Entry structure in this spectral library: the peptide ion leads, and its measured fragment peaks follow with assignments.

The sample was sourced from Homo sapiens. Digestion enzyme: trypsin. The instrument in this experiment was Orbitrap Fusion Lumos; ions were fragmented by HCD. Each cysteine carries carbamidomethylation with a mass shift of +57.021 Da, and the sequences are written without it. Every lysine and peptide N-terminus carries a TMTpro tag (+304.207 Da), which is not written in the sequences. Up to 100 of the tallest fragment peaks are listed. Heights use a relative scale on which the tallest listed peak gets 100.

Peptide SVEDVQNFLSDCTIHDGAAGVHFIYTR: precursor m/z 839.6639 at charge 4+
110.071	7	imm(H)
120.081	13	imm(F)
175.119	5	y1
178.407	30	?
178.413	3	?
187.107	4	?
225.098	3	int(HD-CO)
226.082	4	?
227.066	3	int(ED-H2O)
228.134	3	int(VQ)
233.164	2	?
234.123	6	int(NF-CO)
243.108	10	int(QN)
245.076	3	int(ED)
253.093	3	int(HD)
262.118	3	int(NF)
276.166	3	y2
310.682	3	?
344.145	2	int(VED)
368.196	7	?
373.135	3	?
373.150	2	?
375.202	2	int(NFL)
390.177	2	int(QNF)
392.247	7	b1
403.732	3	?
417.730	13	?
418.724	8	y6^2
439.230	9	y3
446.134	3	?
473.303	2	b2-H2O
481.760	3	?
491.315	17	b2
530.268	2	?
538.781	10	?
552.314	9	y4
559.218	4	?
603.803	2	?
606.630	2	y16^3
608.278	2	?
612.315	12	?
620.358	18	b3
627.254	2	?
653.830	3	y12^2
663.399	2	?
674.317	3	?
699.382	18	y5
714.288	2	?
717.374	3	b4-H2O
722.360	16	y13^2
734.382	5	?
735.385	100	b4
778.902	3	y14^2
779.403	4	y14^2 13C
806.458	3	a5
816.444	2	b5-H2O
829.314	4	?
829.425	2	y15^2
829.928	3	y15^2 13C
833.454	2	?
834.453	47	b5
835.730	3	?
836.442	18	y6
909.441	9	y16^2
934.516	2	a6
935.512	3	y7
942.396	3	?
957.372	2	?
962.511	18	b6
966.954	7	y17^2
992.530	10	y8
1001.465	3	y18-H2O^2
1001.966	5	y18-NH3^2
1010.470	30	y18^2
1028.409	2	?
1058.008	2	y19-H2O^2
1058.509	4	y19-NH3^2
1059.526	3	b7-NH3
1063.568	10	y9
1067.012	17	y19^2
1076.555	13	b7
1132.041	2	y20-NH3^2
1134.606	3	y10
1140.546	10	y20^2
1184.497	2	?
1189.058	4	y21-NH3^2
1191.626	27	y11
1197.568	8	y21^2
1198.069	13	y21^2 13C
1223.624	4	b8
1244.575	2	?
1252.592	2	y22-H2O^2
1253.087	6	y22-NH3^2
1261.602	2	y22^2
1267.583	2	?
1306.653	21	y12
1443.712	24	y13
1556.793	3	y14
1557.799	4	y14 13C
1657.842	2	y15
Probability correct: 0.99

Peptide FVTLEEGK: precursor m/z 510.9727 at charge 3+
149.400	2	?
149.422	2	?
149.436	2	?
149.444	2	?
149.449	2	?
149.453	2	?
149.458	3	?
149.466	3	?
149.471	3	?
149.475	2	?
149.480	4	?
149.484	3	?
149.488	4	?
149.493	4	?
149.498	3	?
149.502	5	?
149.507	4	?
149.510	5	?
149.515	9	?
149.520	8	?
149.524	13	?
149.529	16	?
149.533	11	?
149.538	31	?
149.543	45	?
149.548	32	?
149.552	12	?
149.557	16	?
149.562	14	?
149.566	8	?
149.570	9	?
149.575	5	?
149.579	4	?
149.584	5	?
149.588	3	?
149.592	5	?
149.597	4	?
149.601	2	?
149.606	4	?
149.611	2	?
149.615	3	?
149.619	3	?
149.624	2	?
149.628	3	?
149.633	2	?
149.642	2	?
149.650	2	?
149.655	2	?
149.664	2	?
169.061	5	?
178.408	25	?
187.144	8	int(TL-CO)
194.647	4	?
195.076	3	?
213.087	4	?
215.139	10	int(TL)
226.163	15	y1^2
230.170	8	?
231.097	4	int(EE-CO)
233.180	2	?
241.082	12	int(EE-H2O)
243.134	11	int(LE)
254.674	17	y2^2
259.092	7	int(EE)
305.214	14	cleaved tag
310.190	6	y3-H2O^2
317.698	17	?
326.703	2	?
360.242	4	?
365.707	2	?
374.240	3	?
388.288	7	?
424.288	7	a1
451.320	29	y1
452.283	47	b1
507.339	4	?
508.341	96	y2
523.356	6	a2
550.349	2	?
551.351	51	b2
608.372	10	?
608.410	3	?
619.373	13	y3-H2O
624.404	5	a3
633.386	3	?
634.388	71	b3-H2O
636.383	2	?
637.384	50	y3
651.395	3	?
652.399	100	b3
721.455	2	?
730.404	4	?
737.488	7	a4
747.472	11	b4-H2O
748.415	11	y4-H2O
765.483	31	b4
766.426	21	y4
866.530	3	a5
879.512	2	y5
894.525	17	b5
Probability correct: 0.99

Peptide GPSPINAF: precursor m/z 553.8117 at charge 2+
113.071	1	?
120.081	6	imm(F)
141.066	4	?
154.050	1	?
157.097	1	?
158.093	16	int(NA-CO)
166.086	12	y1
167.082	2	?
178.408	27	?
183.149	12	int(PI-CO)
186.087	11	int(NA)
211.144	5	int(PI)
230.170	3	?
233.180	1	?
235.075	3	?
237.123	9	y2
250.661	2	?
259.667	2	?
264.659	6	?
271.108	1	?
273.664	2	?
275.103	1	?
288.134	1	?
299.188	5	?
305.215	4	cleaved tag
307.185	1	?
308.193	5	?
313.185	13	?
317.113	2	?
322.191	6	?
325.187	21	int(PIN)
333.156	1	y3-H2O
334.140	2	y3-NH3
351.166	2	y3
355.731	1	?
358.191	3	?
361.712	1	?
362.236	12	b1
364.735	1	?
366.704	4	?
367.740	1	?
375.709	1	?
396.224	3	int(PINA)
397.208	2	?
426.749	2	?
450.318	2	?
451.321	14	?
452.283	5	?
462.267	1	?
471.273	9	?
516.311	1	?
518.326	12	a3
528.311	54	b3-H2O
544.276	4	y5-NH3
545.320	1	?
546.321	100	b3
563.402	1	?
564.404	8	?
565.324	3	?
566.326	19	?
581.373	3	?
615.378	3	?
625.364	2	b4-H2O
647.441	2	?
722.416	1	?
728.462	14	a5
732.400	7	?
734.473	4	?
749.407	1	?
750.410	6	?
756.457	28	b5
798.471	3	?
835.499	1	?
842.507	1	a6
863.494	1	?
870.500	9	b6
932.511	1	?
941.536	1	b7
Probability correct: 0.98

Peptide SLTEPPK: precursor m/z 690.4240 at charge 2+
149.544	100	?
149.790	1	?
178.407	6	?
392.247	1	b1
451.320	2	y1
548.373	1	y2
606.378	1	b3
645.426	9	y3
735.421	5	b4
1218.705	2	?
1222.710	1	?
1223.715	1	?
1224.719	1	?
Probability correct: 0.99